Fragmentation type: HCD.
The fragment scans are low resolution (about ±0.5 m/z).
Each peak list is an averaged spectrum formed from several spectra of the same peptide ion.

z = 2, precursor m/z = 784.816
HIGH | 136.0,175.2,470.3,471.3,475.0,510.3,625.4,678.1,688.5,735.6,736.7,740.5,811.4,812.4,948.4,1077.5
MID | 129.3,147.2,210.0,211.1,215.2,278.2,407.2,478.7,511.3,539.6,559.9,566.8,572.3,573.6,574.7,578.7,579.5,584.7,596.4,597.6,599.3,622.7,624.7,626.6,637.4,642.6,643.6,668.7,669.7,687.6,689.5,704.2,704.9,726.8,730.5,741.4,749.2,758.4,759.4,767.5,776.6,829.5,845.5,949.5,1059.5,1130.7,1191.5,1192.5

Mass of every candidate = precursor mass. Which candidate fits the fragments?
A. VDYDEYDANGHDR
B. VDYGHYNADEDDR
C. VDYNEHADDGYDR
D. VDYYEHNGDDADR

C = VDYNEHADDGYDR.

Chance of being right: 99%
What each peak is:
  811.4 y7
  510.3 y4
  740.5 y6
  678.1 y11(2+)
  948.4 y8
  735.6 y12(2+)
  175.2 y1
  625.4 y5
  475.0 y8(2+)
  812.4 y7 iso1
  1077.5 y9
  1191.5 y10
  949.5 y8 iso1
  758.4 b6
  596.4 y10(2+)
  215.2 b2
  1059.5 b9
  511.3 y4 iso1
  1192.5 y10 iso1
  626.6 y5 iso1
  829.5 b7